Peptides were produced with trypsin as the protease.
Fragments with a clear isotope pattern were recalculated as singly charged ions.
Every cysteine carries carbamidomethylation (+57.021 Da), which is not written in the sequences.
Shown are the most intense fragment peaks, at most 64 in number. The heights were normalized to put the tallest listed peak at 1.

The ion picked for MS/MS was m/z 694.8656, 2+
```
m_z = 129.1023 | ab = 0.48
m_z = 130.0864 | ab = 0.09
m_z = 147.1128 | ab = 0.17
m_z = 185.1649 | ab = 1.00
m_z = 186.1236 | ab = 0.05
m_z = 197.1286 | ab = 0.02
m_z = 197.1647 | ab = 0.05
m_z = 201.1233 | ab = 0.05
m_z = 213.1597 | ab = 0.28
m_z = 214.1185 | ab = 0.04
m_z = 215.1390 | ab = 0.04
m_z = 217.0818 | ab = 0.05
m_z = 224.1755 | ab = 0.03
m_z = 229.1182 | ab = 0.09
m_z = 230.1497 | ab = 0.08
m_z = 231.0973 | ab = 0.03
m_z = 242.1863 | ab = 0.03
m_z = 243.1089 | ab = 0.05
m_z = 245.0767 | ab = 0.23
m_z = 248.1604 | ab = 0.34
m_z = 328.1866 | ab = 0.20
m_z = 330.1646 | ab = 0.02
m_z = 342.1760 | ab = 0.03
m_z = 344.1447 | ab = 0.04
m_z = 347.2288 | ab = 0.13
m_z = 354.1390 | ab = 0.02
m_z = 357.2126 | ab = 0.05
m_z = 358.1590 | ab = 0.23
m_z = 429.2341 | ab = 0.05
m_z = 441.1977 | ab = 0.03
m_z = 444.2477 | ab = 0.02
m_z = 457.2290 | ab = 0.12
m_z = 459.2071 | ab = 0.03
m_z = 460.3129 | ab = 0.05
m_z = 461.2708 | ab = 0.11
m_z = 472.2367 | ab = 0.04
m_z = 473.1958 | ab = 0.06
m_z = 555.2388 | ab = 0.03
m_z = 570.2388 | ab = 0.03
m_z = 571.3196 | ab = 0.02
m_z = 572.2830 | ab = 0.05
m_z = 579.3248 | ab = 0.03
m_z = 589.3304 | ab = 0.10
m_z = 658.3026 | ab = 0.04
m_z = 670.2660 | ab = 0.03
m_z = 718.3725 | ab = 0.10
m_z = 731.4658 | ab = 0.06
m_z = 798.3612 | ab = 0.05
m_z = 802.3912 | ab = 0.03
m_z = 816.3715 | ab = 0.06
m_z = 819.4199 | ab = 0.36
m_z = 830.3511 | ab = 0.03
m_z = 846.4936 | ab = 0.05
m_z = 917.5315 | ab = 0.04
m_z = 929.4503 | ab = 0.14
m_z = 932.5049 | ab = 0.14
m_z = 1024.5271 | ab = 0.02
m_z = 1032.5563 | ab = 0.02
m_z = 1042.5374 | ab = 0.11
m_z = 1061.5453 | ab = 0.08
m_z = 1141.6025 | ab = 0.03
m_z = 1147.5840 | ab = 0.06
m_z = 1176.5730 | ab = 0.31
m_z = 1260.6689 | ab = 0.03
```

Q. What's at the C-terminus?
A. Lysine (K).

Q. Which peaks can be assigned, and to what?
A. 147.1128 = y1; 248.1604 = y2; 347.2288 = y3; 461.2708 = y4; 589.3304 = y5; 718.3725 = y6; 819.4199 = y7; 932.5049 = y8; 1061.5453 = y9; 1176.5730 = y10; 213.1597 = b2; 328.1866 = b3; 457.2290 = b4; 129.1023 = y1-H2O; 130.0864 = y1-NH3; 230.1497 = y2-H2O; 444.2477 = y4-NH3; 571.3196 = y5-H2O; 802.3912 = y7-NH3; 185.1649 = a2; 429.2341 = a4; 186.1236 = int NV-CO; 197.1286 = int IT-H2O; 201.1233 = int VT; 214.1185 = int NV; 215.1390 = int IT; 217.0818 = int DE-CO; 229.1182 = int ID; 231.0973 = int TE; 243.1089 = int QN; 245.0767 = int DE; 342.1760 = int QNV; 358.1590 = int IDE; 459.2071 = int DEIT; 472.2367 = int ITEQ; 473.1958 = int TEQN

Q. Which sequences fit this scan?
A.
1) VIDEITEQNVTK (0.99)

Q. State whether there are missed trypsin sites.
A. Missed cleavages: none.

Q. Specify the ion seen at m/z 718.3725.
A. m/z 718.3725 is y6: the last 6 residues (EQNVTK), charge 1+.

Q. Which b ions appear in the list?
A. b2, b3 and b4.